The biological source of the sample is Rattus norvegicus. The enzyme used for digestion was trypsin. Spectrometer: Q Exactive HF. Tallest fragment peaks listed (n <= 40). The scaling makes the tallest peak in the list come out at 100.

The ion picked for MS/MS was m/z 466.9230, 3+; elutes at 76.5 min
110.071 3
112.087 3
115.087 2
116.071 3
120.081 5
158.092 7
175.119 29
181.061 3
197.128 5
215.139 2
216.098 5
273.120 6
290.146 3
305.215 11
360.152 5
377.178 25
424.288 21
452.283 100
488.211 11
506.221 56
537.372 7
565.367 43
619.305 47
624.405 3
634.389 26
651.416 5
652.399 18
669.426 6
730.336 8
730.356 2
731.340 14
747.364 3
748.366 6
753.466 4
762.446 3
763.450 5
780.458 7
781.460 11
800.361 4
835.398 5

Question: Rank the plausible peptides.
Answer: [TMTpro]-FLSQIESDR
Estimated confidence: high

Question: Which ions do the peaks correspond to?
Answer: 112.087 = immonium R-NH3, 120.081 = immonium F, 158.092 = y1-NH3, 175.119 = y1, 216.098 = int(SQ), 273.120 = y2-NH3, 290.146 = y2, 305.215 = whole tag, 360.152 = y3-NH3, 377.178 = y3, 424.288 = a1, 452.283 = b1, 488.211 = y4-H2O, 506.221 = y4, 537.372 = a2, 565.367 = b2, 619.305 = y5, 624.405 = a3, 634.389 = b3-H2O, 652.399 = b3, 730.336 = y6-NH3, 747.364 = y6, 762.446 = b4-H2O, 780.458 = b4

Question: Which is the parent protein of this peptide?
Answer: Hexokinase-1 (Hk1, P05708), residues 786 to 794 (not unique: other genes encoding it, 1).

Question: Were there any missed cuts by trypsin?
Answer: No.

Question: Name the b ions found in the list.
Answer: b1, b2, b3 and b4.